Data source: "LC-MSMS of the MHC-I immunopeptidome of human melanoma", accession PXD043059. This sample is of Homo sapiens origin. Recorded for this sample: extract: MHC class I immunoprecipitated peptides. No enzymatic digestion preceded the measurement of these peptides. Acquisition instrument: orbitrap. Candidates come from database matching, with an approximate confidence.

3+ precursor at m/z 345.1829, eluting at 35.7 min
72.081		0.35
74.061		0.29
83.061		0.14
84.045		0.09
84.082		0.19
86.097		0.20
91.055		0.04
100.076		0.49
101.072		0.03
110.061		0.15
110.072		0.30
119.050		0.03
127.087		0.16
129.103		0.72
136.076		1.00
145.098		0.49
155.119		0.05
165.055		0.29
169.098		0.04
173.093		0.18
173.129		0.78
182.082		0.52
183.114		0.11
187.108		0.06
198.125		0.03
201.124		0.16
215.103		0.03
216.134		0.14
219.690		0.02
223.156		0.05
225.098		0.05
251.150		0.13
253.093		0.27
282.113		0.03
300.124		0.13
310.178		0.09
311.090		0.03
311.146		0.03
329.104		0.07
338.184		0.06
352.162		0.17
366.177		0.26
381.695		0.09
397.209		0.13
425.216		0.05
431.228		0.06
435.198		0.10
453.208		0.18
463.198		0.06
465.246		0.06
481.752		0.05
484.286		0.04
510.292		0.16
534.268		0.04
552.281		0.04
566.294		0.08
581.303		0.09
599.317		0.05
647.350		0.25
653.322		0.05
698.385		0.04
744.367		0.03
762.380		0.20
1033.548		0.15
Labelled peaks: 182.082 y1, 310.178 y2, 397.209 y3, 510.292 y4, 647.350 y5, 762.380 y6, 381.695 y6++, 431.228 y7++, 481.752 y8++, 173.093 b2, 744.367 y6-H2O, 145.098 a2, 338.184 int(HLS), 352.162 int(VDH), 366.177 int(DHL), 453.208 int(TVDH), 465.246 int(VDHL), 72.081 imm(V), 74.061 imm(T), 84.082 imm(K-NH3), 86.097 imm(L/I), 110.072 imm(H), 136.076 imm(Y)
Call: ATVDHLSKY - very high, 99%
Chemical formula: C46H72N12O15
Theoretical neutral mass: 1032.5240 Da
Matched intensity: 51%
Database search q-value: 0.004
Order not shown by the fragments: none